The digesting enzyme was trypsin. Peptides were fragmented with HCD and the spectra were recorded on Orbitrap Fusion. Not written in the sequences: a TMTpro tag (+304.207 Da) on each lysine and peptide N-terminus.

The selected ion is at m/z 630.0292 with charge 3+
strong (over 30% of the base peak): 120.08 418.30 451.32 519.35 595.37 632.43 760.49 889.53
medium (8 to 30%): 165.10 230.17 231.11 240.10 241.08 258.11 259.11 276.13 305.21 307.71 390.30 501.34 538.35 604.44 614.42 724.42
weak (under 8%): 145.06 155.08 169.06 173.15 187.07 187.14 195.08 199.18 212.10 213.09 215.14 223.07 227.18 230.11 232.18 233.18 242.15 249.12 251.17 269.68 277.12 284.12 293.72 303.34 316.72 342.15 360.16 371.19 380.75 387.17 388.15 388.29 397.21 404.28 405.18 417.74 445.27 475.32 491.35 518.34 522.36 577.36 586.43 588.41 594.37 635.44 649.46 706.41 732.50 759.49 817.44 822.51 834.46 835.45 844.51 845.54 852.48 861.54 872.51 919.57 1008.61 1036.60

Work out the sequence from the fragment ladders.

The neutral mass calculated from the precursor m/z 630.0292 and charge 3+ is 1887.066 Da.

y ladder from the C-terminus, baseline water + proton = 19.018:
y1 451.32: +432.30 = K(+304.21)
y2 538.35: +87.03 = S
y3 595.37: +57.02 = G
y4 724.42: +129.05 = E
y5 852.48: +128.06 = Q
Beyond the last y ion, up to the whole peptide (MH+): 1035.59 = unidentified residues

Series: b; read from: N-terminus; start: a proton (1.007):
b1 418.30: +417.29 = L/I with the terminal +304.21
b2 519.35: +101.05 = T
b3 632.43: +113.08 = L/I
b4 760.49: +128.06 = Q
b5 889.53: +129.04 = E
b6 1036.60: +147.07 = F

The match is the peptide LTLQEFQEGSK. Its calculated mass is 1887.060 Da. The steps do not tell L from I, so the letters chosen there are not shown by the ladders.

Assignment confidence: near certain
Ion assignments: F immonium = 120.08 | internal GS = 145.06 | internal EG-H2O = 169.06 | internal EG = 187.07 | internal TL-CO = 187.14 | internal TL = 215.14 | internal QE-CO = 230.11 | internal QE-H2O = 240.10 | internal LQ = 242.15 | internal EF-CO = 249.12 | internal QE = 258.11 | internal EF-H2O = 259.11 | y2 2+ = 269.68 | internal FQ = 276.13 | internal EF = 277.12 | intact tag = 305.21 | internal LQE = 371.19 | internal QEF-H2O = 387.17 | a1 = 390.30 | internal QEF = 405.18 | y5-H2O 2+ = 417.74 | b1 = 418.30 | y1 = 451.32 | a2 = 491.35 | b2-H2O = 501.34 | b2 = 519.35 | y2 = 538.35 | y3-H2O = 577.36 | y3 = 595.37 | a3 = 604.44 | b3-H2O = 614.42 | b3 = 632.43 | y4-H2O = 706.41 | y4 = 724.42 | a4 = 732.50 | b4 = 760.49 | y5-H2O = 834.46 | y5-NH3 = 835.45 | y5 = 852.48 | a5 = 861.54 | b5-NH3 = 872.51 | b5 = 889.53 | a6 = 1008.61 | b6 = 1036.60